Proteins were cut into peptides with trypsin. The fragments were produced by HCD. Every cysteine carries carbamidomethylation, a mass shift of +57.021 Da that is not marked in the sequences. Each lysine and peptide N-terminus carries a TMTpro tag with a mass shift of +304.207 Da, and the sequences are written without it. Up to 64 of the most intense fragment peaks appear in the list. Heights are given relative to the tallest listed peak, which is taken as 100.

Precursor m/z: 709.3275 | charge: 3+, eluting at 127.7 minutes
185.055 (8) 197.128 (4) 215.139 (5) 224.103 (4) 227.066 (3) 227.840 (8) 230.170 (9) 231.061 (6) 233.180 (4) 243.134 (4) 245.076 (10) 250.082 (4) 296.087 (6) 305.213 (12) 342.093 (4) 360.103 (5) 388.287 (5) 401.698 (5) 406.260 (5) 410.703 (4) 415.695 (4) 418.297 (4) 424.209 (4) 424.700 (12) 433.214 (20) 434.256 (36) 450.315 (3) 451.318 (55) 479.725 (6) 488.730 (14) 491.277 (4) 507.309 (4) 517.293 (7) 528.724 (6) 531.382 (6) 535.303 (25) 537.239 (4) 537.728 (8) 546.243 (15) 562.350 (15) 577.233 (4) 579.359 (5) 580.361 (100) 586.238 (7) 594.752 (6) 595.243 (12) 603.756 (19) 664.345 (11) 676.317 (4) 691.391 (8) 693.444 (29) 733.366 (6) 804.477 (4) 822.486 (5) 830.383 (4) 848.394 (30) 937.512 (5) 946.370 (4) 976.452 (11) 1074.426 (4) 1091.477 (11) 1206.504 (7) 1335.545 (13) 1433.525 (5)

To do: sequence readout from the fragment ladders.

Precursor m/z = 709.3275, charge = 3+, neutral mass = 2124.961 Da.

y series, read from the C-terminus, starting from water plus a proton (19.018):
y1 451.318: +432.300 = K(+304.21)
y2 580.361: +129.043 = E
y3 693.444: +113.083 = L/I
y4 822.486: +129.042 = E
y5 937.512: +115.026 = D
Remainder from the last y ion to MH+: 1188.46 = a gap (residues unknown)

b ions, from the N-terminus, starting at a proton (1.007):
b1 434.256: +433.249 = E with the terminal +304.21
b2 535.303: +101.047 = T
b3 664.345: +129.042 = E
b? 946.370: +282.025 = a gap (residues unknown)
b? 1074.426: +128.056 = Q
b? 1433.525: +359.099 = a gap (residues unknown)
From: last b ion; to: whole peptide (MH+ - H2O); difference: 674.43 = a gap (residues unknown)

From b 1074.426, y 937.512 and the neutral mass: 115.04 = D

The steps fix ETE(282.025 Da)QDDELEK, where a mass stands for residues that they leave open. L stands for leucine or isoleucine, which have the same mass.

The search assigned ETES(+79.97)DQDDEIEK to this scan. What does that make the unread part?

282.025: S(+79.97)D, 282.025 by calculation
The whole peptide comes to 2124.960 Da, against 2124.961 measured.

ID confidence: 0.99
Peaks accounted for:
EI-CO internal: 215.14
DE-H2O internal: 227.07
DD internal: 231.06
EI internal: 243.13
DE internal: 245.08
tag ion: 305.21
DDE-H2O internal: 342.09
DDE internal: 360.10
a1: 406.26
b1: 434.26
y1: 451.32
a2: 507.31
b2-H2O: 517.29
b2: 535.30
y2-H2O: 562.35
y2: 580.36
b3: 664.35
y3: 693.44
b4-H3PO4: 733.37
y4-H2O: 804.48
y4: 822.49
b5-H3PO4: 848.39
y5: 937.51
b5: 946.37
b6-H3PO4: 976.45
b6: 1074.43
b7-H3PO4: 1091.48
b8-H3PO4: 1206.50
b9-H3PO4: 1335.55
b9: 1433.53